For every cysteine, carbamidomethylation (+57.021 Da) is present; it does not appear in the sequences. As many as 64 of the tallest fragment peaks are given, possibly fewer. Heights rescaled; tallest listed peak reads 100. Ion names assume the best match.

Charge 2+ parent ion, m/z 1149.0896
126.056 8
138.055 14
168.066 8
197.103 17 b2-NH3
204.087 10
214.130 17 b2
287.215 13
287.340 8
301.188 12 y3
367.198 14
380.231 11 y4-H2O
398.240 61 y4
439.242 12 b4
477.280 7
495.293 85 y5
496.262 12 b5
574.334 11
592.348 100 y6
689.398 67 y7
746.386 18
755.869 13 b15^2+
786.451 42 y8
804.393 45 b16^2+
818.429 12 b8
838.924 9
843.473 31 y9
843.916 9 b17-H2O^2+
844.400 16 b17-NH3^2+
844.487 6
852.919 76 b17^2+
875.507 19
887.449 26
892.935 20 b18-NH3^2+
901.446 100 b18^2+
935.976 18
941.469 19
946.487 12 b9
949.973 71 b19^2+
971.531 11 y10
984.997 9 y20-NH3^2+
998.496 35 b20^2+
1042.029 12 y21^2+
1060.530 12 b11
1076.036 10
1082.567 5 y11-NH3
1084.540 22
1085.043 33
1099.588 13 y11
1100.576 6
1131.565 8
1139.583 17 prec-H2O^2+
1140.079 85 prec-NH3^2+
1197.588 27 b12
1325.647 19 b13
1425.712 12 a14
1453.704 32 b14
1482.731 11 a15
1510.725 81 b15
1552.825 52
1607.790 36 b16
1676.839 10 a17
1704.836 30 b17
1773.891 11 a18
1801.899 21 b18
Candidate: GRPQGPPQQGGHQQGPPPPPPGK via the M+1 peak
Confidence: probable, 90%
Other candidates: none in contention
Elemental formula: C100H154N34O29 | Intensity explained: 80% | Bond coverage: 15 of 22 | From protein: Salivary acidic proline-rich phosphoprotein 1/2 (PRH1, P02810) | Position in protein: 123-145 | Protein's organism: Homo sapiens | Observed mass: 2296.165 Da (M+1 peak) | Order not shown by the fragments: G1-R2, P3-Q4, P6-Q8, P21-K23

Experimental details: organism=Homo sapiens. Digestion of the proteins employed trypsin. Fragmentation technique: HCD.